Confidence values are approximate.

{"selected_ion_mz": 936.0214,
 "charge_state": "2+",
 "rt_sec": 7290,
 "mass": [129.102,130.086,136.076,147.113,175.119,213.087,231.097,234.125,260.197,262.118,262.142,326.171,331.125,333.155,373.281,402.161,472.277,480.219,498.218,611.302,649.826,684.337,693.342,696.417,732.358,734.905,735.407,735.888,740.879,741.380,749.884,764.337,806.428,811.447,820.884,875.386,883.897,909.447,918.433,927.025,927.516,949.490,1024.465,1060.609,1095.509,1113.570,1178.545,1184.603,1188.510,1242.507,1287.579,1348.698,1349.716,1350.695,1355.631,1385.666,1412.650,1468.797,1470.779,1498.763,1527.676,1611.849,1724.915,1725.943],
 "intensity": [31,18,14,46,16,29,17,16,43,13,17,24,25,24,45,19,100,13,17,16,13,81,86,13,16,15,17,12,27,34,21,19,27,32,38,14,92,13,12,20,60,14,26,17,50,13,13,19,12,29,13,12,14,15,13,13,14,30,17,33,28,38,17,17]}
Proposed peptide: RLQQGIDNSTANSILIK
Assignment confidence: 0.99
Mods: none; Error: +0.5 ppm; Backbone bonds with an ion: 9 of 16; Measured neutral mass: 1870.028 Da
What each peak is: 693.342 -> b(13) 2+, 684.337 -> b(13)-H2O 2+, 927.516 -> parent-NH3 2+, 147.113 -> y(1), 373.281 -> y(3), 260.197 -> y(2), 1611.849 -> b(15), 741.380 -> b(14)-H2O 2+ 13C, 1498.763 -> b(14), 811.447 -> b(7), 129.102 -> y(1)-H2O, 740.879 -> b(14)-H2O 2+, 806.428 -> b(15) 2+, 749.884 -> b(14) 2+, 927.025 -> parent-H2O 2+, 1184.603 -> b(11), 130.086 -> y(1)-NH3, 1060.609 -> y(10), 1724.915 -> b(16), 1113.570 -> b(10), 1385.666 -> b(13), 696.417 -> b(6), 649.826 -> b(12) 2+

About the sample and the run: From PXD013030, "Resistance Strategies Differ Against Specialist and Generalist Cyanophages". Experimental condition: organism: Synechococcus; treatment: cyanophage infection. The proteins underwent trypsin digestion. The instrument was Q Exactive, and the fragmentation method was HCD.